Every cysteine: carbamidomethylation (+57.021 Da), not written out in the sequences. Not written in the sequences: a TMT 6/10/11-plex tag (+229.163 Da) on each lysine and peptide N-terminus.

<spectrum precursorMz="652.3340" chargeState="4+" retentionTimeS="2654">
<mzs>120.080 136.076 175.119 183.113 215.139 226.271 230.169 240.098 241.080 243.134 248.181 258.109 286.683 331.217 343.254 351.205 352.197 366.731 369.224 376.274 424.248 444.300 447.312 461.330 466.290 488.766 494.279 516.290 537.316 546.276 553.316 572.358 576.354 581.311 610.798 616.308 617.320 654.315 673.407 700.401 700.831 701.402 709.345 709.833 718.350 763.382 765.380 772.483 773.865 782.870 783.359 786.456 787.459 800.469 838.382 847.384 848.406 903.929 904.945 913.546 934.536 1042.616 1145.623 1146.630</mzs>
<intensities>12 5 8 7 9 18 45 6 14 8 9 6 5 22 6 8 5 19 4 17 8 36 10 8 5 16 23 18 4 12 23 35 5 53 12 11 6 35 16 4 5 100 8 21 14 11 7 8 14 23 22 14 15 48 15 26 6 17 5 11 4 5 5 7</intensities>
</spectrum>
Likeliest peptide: TIQEVLEEQSEDEDREAK
Probability: 99%
Molecular formula: C103[13C]8H182N26[15N]2O43 | Monoisotopic mass: 2605.3125 Da | Mass error: -2.1 ppm | Explained intensity: 62% | Bond coverage: 17 of 17 | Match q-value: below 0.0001 | Protein match: DNA ligase 1 (LIG1, P18858) | Location: 132-149 | Protein's organism: Homo sapiens | Measured neutral mass: 2605.307 Da | Residues whose order the peaks leave open: none
Assigned peaks:
215.139,internal LE-CO
230.169,cleaved tag
240.098,internal QE-H2O
243.134,internal LE
258.109,internal QE
331.217,b1
366.731,y4++
376.274,y1
424.248,y5++
444.300,b2
447.312,y2
488.766,y6++
546.276,y7++
572.358,b3
576.354,y3
610.798,y8++
654.315,y9++
673.407,a4
701.402,b4
709.345,y10-H2O++
709.833,y10-NH3++
718.350,y10++
773.865,y11-H2O++
782.870,y11++
800.469,b5
838.382,y12-H2O++
847.384,y12++
903.929,y13++
913.546,b6

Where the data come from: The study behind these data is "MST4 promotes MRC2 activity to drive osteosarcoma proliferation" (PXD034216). Sample: Homo sapiens. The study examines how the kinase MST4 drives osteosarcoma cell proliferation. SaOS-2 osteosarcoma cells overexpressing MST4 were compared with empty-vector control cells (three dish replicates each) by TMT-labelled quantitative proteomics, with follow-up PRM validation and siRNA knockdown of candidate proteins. Sample conditions: strain: SaOS-2; material: osteosarcoma cells; tmt mix: MST4 overexpression and empty vector control, three replicates each. Digestion was done with trypsin. The peptide ions were fragmented by HCD; the mass spectrometer was Orbitrap Fusion.